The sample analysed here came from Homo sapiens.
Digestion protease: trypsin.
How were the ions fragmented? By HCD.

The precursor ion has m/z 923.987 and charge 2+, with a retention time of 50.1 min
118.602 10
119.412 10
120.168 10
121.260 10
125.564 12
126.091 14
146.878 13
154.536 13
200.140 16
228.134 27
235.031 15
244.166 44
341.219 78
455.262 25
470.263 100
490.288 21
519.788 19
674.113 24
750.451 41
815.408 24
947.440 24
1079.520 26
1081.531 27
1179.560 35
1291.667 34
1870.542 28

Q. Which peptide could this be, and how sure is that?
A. [+42.0106]-KGINTLVTYDMVPEPK (prob. 0.98)

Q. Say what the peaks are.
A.
| m/z | ion |
|---|---|
| 244.166 | y2 |
| 470.263 | y4 |
| 815.408 | y7 |
| 1079.520 | y9 |
| 1291.667 | y11 |
| 228.134 | b2 |
| 341.219 | b3 |
| 455.262 | b4 |
| 750.451 | b7-H2O |
| 200.140 | a2 |

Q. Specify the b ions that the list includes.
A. b2, b3 and b4.

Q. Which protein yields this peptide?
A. Cytochrome c oxidase subunit 5A, mitochondrial (COX5A, P20674), residues 72 to 87.

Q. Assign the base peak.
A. The m/z 470.263 peak is y4, meaning the last 4 residues (PEPK), charge 1+.